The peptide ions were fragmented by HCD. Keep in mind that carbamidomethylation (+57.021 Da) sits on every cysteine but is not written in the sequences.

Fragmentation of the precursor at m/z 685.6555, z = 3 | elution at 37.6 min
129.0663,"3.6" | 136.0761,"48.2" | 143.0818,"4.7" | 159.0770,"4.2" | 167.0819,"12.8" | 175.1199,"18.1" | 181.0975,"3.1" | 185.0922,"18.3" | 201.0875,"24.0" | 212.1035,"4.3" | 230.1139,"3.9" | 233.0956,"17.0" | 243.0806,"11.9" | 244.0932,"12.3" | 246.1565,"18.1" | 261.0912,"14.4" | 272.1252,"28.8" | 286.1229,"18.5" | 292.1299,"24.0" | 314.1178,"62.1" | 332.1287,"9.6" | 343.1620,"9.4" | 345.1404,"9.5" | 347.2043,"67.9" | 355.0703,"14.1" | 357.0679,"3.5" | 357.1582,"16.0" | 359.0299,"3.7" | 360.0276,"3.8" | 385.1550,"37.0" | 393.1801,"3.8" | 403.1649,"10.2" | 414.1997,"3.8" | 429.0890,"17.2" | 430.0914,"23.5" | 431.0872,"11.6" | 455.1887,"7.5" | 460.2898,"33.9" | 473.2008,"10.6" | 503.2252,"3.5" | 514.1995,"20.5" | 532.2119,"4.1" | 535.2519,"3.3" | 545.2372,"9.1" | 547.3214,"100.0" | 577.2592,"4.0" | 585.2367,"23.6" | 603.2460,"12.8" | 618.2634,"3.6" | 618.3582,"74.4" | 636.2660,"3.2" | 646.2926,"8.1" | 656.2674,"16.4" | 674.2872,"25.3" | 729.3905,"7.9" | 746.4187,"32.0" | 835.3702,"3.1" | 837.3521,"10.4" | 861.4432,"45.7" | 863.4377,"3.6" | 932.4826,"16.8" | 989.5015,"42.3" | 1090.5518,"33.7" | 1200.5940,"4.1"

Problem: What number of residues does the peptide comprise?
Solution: A total of 20 residues.

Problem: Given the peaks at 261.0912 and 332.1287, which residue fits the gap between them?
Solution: A gap of 71.0375 fits alanine (A), residue mass 71.0371.

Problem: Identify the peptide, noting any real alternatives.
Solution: EMAAEAAYQTGADQASITAR (confidence 99%)

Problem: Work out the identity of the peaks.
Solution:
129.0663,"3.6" [internal-GA] | 136.0761,"48.2" [immonium Y] | 143.0818,"4.7" [internal-AA] | 159.0770,"4.2" [internal-TG] | 167.0819,"12.8" [unassigned] | 175.1199,"18.1" [y1] | 181.0975,"3.1" [unassigned] | 185.0922,"18.3" [unassigned] | 201.0875,"24.0" [internal-AE] | 212.1035,"4.3" [internal-QT-H2O] | 230.1139,"3.9" [internal-QT] | 233.0956,"17.0" [a2] | 243.0806,"11.9" [b2-H2O] | 244.0932,"12.3" [internal-DQ] | 246.1565,"18.1" [y2] | 261.0912,"14.4" [b2] | 272.1252,"28.8" [internal-AAE] | 286.1229,"18.5" [unassigned] | 292.1299,"24.0" [internal-YQ] | 314.1178,"62.1" [b3-H2O] | 332.1287,"9.6" [b3] | 343.1620,"9.4" [internal-AAEA] | 345.1404,"9.5" [internal-TGAD] | 347.2043,"67.9" [y3] | 355.0703,"14.1" [unassigned] | 357.0679,"3.5" [unassigned] | 357.1582,"16.0" [unassigned] | 359.0299,"3.7" [unassigned] | 360.0276,"3.8" [unassigned] | 385.1550,"37.0" [b4-H2O] | 393.1801,"3.8" [internal-YQT] | 403.1649,"10.2" [b4] | 414.1997,"3.8" [unassigned] | 429.0890,"17.2" [unassigned] | 430.0914,"23.5" [unassigned] | 431.0872,"11.6" [unassigned] | 455.1887,"7.5" [unassigned] | 460.2898,"33.9" [y4] | 473.2008,"10.6" [unassigned] | 503.2252,"3.5" [unassigned] | 514.1995,"20.5" [b5-H2O] | 532.2119,"4.1" [b5] | 535.2519,"3.3" [unassigned] | 545.2372,"9.1" [unassigned] | 547.3214,"100.0" [y5] | 577.2592,"4.0" [unassigned] | 585.2367,"23.6" [b6-H2O] | 603.2460,"12.8" [b6] | 618.2634,"3.6" [unassigned] | 618.3582,"74.4" [y6] | 636.2660,"3.2" [unassigned] | 646.2926,"8.1" [a7] | 656.2674,"16.4" [b7-H2O] | 674.2872,"25.3" [b7] | 729.3905,"7.9" [y7-NH3] | 746.4187,"32.0" [y7] | 835.3702,"3.1" [unassigned] | 837.3521,"10.4" [b8] | 861.4432,"45.7" [y8] | 863.4377,"3.6" [unassigned] | 932.4826,"16.8" [y9] | 989.5015,"42.3" [y10] | 1090.5518,"33.7" [y11] | 1200.5940,"4.1" [y12-H2O]

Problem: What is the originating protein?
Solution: Diablo IAP-binding mitochondrial protein (DIABLO, Q9NR28), residues 165 to 184.

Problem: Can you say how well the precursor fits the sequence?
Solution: That is an error of +3.5 ppm, since the calculated m/z is 685.6531.

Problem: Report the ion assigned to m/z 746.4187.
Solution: m/z 746.4187 is due to y7, that is, the last 7 residues (QASITAR), charge 1+.